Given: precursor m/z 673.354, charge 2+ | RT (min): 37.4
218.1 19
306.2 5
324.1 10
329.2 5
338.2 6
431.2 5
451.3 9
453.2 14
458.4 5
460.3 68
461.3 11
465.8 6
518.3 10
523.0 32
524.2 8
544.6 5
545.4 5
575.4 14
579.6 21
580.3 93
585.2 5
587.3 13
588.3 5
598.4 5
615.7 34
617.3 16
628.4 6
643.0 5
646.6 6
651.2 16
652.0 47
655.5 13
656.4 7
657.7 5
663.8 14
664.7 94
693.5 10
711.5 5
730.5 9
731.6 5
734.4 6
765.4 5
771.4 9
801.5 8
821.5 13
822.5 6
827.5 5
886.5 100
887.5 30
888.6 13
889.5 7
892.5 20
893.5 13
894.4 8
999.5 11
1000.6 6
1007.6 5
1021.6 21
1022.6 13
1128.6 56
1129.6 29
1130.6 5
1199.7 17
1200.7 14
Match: TAEERLADLEAK [99%]
Molecular formula: C56H96N16O22
Monoisotopic mass: 1344.6885 Da
Explained intensity: 51%
Bond coverage: 8 of 11
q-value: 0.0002
Measured neutral mass: 1344.693 Da
Residues whose order the peaks leave open: T1-E3, L6-A7
Matched peaks: 218.1 is y2, 460.3 is y4, 575.4 is y5, 458.4 is y8²⁺, 523.0 is y9²⁺, 431.2 is b4, 587.3 is b5, 771.4 is b7, 886.5 is b8, 999.5 is b9, 1128.6 is b10, 1199.7 is b11, 329.2 is y3-H2O, 628.4 is y6-H2O, 664.7 is parent-H2O²⁺, 461.3 is y4 isotope, 588.3 is b5 isotope, 887.5 is b8 isotope, 1000.6 is b9 isotope, 1129.6 is b10 isotope, 1200.7 is b11 isotope

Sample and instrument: Sample from Acidithiobacillus caldus. The sample: strain: DSM 8584; genome: GCF_000175575.2; setting: axenic continuous culture, 38 °C; medium: Mackintosh basal salt medium with 5 mM potassium tetrathionate, pH 2.0. The enzyme used for digestion was trypsin. The peptide ions were fragmented by CID; the mass spectrometer was LTQ Orbitrap Elite. Fragments were measured at unit resolution, so match them within 0.5 m/z.